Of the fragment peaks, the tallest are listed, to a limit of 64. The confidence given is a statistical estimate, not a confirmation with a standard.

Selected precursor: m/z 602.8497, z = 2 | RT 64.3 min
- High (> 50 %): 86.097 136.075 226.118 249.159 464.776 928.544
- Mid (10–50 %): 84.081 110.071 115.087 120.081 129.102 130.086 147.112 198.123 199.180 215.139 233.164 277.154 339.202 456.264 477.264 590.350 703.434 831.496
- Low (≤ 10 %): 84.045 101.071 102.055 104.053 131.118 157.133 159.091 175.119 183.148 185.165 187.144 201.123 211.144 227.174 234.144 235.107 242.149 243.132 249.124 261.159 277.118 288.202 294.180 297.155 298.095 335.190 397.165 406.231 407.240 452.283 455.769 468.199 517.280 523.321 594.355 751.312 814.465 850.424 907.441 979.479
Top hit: YLPQLLAATSK (almost certain, 99%)
Calculated monoisotopic mass: 1203.6863 Da | Precursor mass error: -1.2 ppm | Protein: Acetylcholinesterase (A0A7M7LV41) | Protein's organism: Nasonia vitripennis
Identified fragments: 84.05 (immonium Q-NH3), 84.08 (immonium K-NH3), 86.10 (immonium L/I), 101.07 (immonium Q), 129.10 (y1-H2O), 130.09 (y1-NH3), 136.08 (immonium Y), 147.11 (y1), 183.15 (internal-LP-CO), 198.12 (internal-PQ-CO), 199.18 (internal-LL-CO), 211.14 (internal-LP), 226.12 (internal-PQ), 227.17 (internal-LL), 234.14 (y2), 242.15 (internal-QL), 249.16 (a2), 277.15 (b2), 335.19 (y3), 339.20 (internal-LPQ), 406.23 (y4), 407.24 (y8-H2O²⁺), 452.28 (internal-LPQL), 455.77 (y9-H2O²⁺), 456.26 (y9-NH3²⁺), 464.78 (y9²⁺), 477.26 (y5), 523.32 (internal-PQLLA), 590.35 (y6), 594.36 (internal-PQLLAA), 703.43 (y7), 814.47 (y8-NH3), 831.50 (y8), 928.54 (y9)

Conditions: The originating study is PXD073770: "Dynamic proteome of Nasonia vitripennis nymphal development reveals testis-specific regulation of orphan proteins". The sample was obtained from Nasonia vitripennis. Digestion protease: trypsin. Instrument: Q Exactive HF.